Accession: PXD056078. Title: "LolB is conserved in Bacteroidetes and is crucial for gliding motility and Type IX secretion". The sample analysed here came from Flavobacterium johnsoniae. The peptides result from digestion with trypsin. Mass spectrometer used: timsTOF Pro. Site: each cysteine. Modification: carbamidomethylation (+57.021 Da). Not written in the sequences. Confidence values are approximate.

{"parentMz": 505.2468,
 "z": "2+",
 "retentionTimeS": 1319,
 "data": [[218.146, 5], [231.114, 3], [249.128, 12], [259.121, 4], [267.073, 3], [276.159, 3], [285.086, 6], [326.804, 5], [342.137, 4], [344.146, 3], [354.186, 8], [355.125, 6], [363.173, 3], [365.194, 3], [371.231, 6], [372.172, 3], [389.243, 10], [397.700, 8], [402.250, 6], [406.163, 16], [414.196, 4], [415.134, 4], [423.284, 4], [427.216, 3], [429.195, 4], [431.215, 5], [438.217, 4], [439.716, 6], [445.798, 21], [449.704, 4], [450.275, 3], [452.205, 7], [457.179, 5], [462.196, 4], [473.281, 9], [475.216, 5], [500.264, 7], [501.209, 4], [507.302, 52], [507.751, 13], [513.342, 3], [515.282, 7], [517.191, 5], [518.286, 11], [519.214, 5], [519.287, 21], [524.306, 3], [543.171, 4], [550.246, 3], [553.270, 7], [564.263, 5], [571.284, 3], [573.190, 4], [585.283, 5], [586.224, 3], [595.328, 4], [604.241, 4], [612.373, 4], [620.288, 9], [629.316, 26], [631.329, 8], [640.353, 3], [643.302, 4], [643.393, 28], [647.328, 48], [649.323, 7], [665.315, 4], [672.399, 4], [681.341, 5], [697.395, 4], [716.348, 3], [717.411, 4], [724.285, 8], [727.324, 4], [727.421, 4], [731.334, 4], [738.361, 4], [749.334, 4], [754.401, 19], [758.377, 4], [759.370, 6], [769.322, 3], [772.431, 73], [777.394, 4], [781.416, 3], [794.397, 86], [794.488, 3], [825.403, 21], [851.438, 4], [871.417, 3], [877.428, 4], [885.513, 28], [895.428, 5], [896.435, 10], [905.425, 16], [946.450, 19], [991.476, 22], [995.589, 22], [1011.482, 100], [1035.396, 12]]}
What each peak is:
276.159 → y2
389.243 → y3
518.286 → y4
647.328 → y5
794.397 → y6
397.700 → y6^2
895.428 → y7
363.173 → b3
371.231 → y3-H2O
500.264 → y4-H2O
629.316 → y5-H2O
877.428 → y7-H2O
439.716 → y7-NH3^2
406.163 → int FEE
Top hit: NTFEEIEK
Chance of being right: 99%
Next best: none
Formula: C44H68N10O17
Monoisotopic mass: 1008.4764 Da
Precursor error: +2.6 ppm
Backbone bonds with an ion: 6 of 7
Protein: Phytoene desaturase (SAMN05444388_10339, A0A1M5KE73)
Protein positions: 109-116
Species: Flavobacterium johnsoniae
Observed mass: 1008.479 Da
Order not shown by the fragments: E7-K8